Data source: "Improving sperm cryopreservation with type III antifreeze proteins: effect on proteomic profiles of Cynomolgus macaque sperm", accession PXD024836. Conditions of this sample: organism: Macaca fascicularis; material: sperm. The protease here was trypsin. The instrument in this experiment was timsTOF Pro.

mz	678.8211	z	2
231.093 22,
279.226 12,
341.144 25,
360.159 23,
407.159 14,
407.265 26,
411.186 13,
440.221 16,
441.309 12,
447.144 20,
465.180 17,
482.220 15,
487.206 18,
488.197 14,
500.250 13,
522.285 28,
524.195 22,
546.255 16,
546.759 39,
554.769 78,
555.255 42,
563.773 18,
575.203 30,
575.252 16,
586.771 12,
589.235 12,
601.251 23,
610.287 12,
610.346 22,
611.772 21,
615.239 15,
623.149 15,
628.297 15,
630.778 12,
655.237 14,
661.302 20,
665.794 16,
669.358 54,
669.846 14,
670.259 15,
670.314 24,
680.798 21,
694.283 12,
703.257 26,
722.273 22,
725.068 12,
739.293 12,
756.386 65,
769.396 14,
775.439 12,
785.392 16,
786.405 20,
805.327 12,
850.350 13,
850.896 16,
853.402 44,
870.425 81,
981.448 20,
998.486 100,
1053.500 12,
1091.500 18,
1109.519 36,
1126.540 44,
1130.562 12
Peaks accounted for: 407.265 -> y3; 522.285 -> y4; 669.358 -> y5; 756.386 -> y6; 870.425 -> y7; 998.486 -> y8; 1126.540 -> y9; 563.773 -> y9 2+; 628.297 -> y10 2+; 231.093 -> b2; 487.206 -> b4; 601.251 -> b5; 853.402 -> y7-NH3; 981.448 -> y8-NH3; 1109.519 -> y9-NH3; 554.769 -> y9-H2O 2+; 555.255 -> y9-NH3 2+; 341.144 -> b3-H2O; 670.259 -> b6-H2O; 670.314 -> parent-NH3 2+
Call: TEQQNSFDFLK
Certainty: 99%
Formula: C60H89N15O21
Intensity explained: 52%
Bond coverage: 8 of 10
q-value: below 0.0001
Observed mass: 1355.628 Da
Order not fixed by the main ion series: F9-K11